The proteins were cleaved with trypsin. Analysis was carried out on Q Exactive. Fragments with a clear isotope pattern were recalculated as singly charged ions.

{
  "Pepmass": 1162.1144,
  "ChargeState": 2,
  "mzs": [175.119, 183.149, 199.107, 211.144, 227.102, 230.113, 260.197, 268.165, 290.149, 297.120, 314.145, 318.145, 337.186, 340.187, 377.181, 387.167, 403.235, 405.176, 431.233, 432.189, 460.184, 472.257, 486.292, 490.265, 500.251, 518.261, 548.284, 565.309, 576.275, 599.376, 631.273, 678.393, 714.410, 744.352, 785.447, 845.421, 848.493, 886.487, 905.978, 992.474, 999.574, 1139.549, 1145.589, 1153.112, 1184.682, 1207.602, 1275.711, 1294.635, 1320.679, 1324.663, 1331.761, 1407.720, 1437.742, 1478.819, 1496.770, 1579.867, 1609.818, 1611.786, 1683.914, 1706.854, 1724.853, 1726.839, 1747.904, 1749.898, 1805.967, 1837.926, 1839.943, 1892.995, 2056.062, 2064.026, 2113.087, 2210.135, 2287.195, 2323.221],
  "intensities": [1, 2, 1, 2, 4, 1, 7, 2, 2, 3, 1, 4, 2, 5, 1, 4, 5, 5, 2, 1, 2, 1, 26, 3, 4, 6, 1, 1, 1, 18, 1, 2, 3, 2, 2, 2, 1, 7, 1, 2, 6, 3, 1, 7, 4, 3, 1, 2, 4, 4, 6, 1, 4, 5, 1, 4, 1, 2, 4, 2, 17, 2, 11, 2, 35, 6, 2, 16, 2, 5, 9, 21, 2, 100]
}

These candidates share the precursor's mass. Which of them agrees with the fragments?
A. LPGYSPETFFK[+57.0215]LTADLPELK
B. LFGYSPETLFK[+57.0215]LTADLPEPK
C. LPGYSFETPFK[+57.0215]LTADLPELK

LPGYSPETFFK[+57.0215]LTADLPELK, option A. How many b and y ions match? 29 for A, 1 for B and 26 for C.

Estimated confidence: 0.90
Peak annotations:
ion	m/z
a2+	183.149
int(PE-CO)	199.107
b2+	211.144
int(PE)	227.102
y2+	260.197
b3+	268.165
int(PGY)	318.145
int(LPE)	340.187
a4+	403.235
int(PGYS)	405.176
b4+	431.233
y4+	486.292
a5+	490.265
b5-H2O+	500.251
b5+	518.261
y5+	599.376
int(PGYSPE)	631.273
y6+	714.410
b7+	744.352
y7+	785.447
y8+	886.487
b9+	992.474
y9+	999.574
b10+	1139.549
prec-H2O++	1153.112
y10+	1184.682
b11+	1324.663
y11+	1331.761
b12+	1437.742
y12+	1478.819
y13+	1579.867
b14+	1609.818
b15-H2O+	1706.854
b15+	1724.853
y15+	1805.967
b16+	1837.926
y16+	1892.995
y17+	2056.062
b18+	2064.026
y18+	2113.087
y19+	2210.135
prec+	2323.221